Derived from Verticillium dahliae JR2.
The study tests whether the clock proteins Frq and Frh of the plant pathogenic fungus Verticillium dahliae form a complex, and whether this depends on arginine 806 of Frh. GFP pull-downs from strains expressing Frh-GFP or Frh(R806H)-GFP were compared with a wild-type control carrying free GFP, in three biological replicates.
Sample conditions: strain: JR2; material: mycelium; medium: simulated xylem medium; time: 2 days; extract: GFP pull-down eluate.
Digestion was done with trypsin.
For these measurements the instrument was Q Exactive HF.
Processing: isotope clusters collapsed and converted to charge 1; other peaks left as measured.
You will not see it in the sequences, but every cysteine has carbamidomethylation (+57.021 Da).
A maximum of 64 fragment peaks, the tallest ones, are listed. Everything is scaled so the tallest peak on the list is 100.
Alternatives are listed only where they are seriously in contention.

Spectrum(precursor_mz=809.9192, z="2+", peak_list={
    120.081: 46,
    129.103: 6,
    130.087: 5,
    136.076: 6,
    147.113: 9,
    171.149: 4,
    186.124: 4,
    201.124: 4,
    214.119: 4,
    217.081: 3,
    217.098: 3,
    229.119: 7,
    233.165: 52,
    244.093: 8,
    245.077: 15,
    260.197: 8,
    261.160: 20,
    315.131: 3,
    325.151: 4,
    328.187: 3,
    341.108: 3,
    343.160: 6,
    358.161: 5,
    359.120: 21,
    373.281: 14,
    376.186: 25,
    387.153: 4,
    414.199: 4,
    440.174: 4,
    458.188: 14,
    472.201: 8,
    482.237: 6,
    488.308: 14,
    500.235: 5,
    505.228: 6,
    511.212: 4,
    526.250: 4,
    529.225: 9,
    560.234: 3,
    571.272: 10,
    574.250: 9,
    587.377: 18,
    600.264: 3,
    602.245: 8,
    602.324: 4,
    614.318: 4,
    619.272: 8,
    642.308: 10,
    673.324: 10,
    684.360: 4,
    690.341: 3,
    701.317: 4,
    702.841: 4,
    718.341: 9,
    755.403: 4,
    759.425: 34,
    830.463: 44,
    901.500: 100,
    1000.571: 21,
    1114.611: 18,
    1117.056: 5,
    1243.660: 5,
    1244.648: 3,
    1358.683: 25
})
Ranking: {"FLDENVAAGDVDLLK": "almost certain"}
Monoisotopic mass: 1617.8250 Da
Cleavages seen: 12 of 14
Measured neutral mass: 1617.824 Da
Labelled peaks: {"120.081": "imm. F", "129.103": "y_1-18", "130.087": "y_1-17", "147.113": "y_1", "186.124": "int. NV-28", "201.124": "int. LD-28", "214.119": "int. NV", "217.081": "int. DE-28", "229.119": "int. LD", "233.165": "a_2", "244.093": "int. EN", "245.077": "int. DE", "260.197": "y_2", "261.160": "b_2", "315.131": "int. AAGD", "325.151": "int. ENV-18", "328.187": "int. VDL", "341.108": "int. DEN-18", "343.160": "int. ENV", "358.161": "int. LDE", "359.120": "int. DEN", "373.281": "y_3", "376.186": "b_3", "387.153": "int. GDVD", "414.199": "int. ENVA", "458.188": "int. DENV", "472.201": "int. LDEN", "488.308": "y_4", "505.228": "b_4", "587.377": "y_5", "602.245": "b_5-17", "619.272": "b_5", "701.317": "b_6-17", "718.341": "b_6", "759.425": "y_7", "830.463": "y_8", "901.500": "y_9", "1000.571": "y_10", "1114.611": "y_11", "1243.660": "y_12", "1358.683": "y_13"}